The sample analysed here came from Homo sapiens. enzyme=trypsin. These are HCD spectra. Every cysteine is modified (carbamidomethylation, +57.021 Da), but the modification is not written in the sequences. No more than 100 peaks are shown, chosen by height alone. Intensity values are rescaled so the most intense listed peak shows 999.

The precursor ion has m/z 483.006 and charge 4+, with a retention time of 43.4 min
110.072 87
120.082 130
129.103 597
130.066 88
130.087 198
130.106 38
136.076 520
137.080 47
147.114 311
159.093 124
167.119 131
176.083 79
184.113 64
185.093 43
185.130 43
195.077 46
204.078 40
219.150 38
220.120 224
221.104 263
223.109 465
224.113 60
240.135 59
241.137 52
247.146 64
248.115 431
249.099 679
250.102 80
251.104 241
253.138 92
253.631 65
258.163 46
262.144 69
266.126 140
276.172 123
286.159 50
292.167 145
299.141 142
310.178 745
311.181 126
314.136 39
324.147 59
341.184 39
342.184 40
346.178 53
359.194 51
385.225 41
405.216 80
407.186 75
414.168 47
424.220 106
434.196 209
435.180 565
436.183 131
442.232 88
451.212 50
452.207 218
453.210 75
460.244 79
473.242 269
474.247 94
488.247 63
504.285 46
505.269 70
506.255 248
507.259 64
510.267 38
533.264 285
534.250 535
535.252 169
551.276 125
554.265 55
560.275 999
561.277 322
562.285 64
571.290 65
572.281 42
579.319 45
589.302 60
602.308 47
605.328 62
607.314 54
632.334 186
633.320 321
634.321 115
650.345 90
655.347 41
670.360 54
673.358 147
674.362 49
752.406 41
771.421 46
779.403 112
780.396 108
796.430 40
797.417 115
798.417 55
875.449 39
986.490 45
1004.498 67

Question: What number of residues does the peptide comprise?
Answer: Its length is 15 residues.

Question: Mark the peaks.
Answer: 147.114 = y1, 310.178 = y2, 473.242 = y3, 560.275 = y4, 673.358 = y5, 875.449 = y7, 1004.498 = y8, 460.244 = y11+++, 266.126 = b2, 452.207 = b3, 551.276 = b4, 650.345 = b5, 797.417 = b6, 129.103 = y1-H2O, 130.087 = y1-NH3, 292.167 = y2-H2O, 655.347 = y5-H2O, 986.490 = y8-H2O, 248.115 = b2-H2O, 249.099 = b2-NH3, 434.196 = b3-H2O, 435.180 = b3-NH3, 533.264 = b4-H2O, 534.250 = b4-NH3, 632.334 = b5-H2O, 633.320 = b5-NH3, 779.403 = b6-H2O, 219.150 = VF-CO internal, 223.109 = SY-CO internal, 247.146 = VF internal, 251.104 = SY internal, 276.172 = FK internal, 324.147 = HW internal, 341.184 = KET-H2O internal, 359.194 = KET internal, 385.225 = WVV internal, 405.216 = FKE internal, 414.168 = SYY internal, 504.285 = VFKE internal, 110.072 = imm H, 120.082 = imm F, 136.076 = imm Y, 159.093 = imm W, 130.106 = y1-H2O isotope, 137.080 = imm Y isotope, 224.113 = SY-CO internal isotope, 250.102 = b2-NH3 isotope, 311.181 = y2 isotope, 436.183 = b3-NH3 isotope, 453.210 = b3 isotope, 474.247 = y3 isotope, 535.252 = b4-NH3 isotope, 561.277 = y4 isotope, 562.285 = y4 2nd isotope, 634.321 = b5-NH3 isotope, 674.362 = y5 isotope, 798.417 = b6 isotope

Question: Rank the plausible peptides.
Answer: QHWVVFKETTLSYYK [99%]

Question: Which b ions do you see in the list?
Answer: b2, b3, b4, b5 and b6.

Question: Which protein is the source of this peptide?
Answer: Fermitin family homolog 3 (FERMT3, Q86UX7), residues 375 to 389.

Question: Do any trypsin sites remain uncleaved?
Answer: Count: 1. Location: after K7.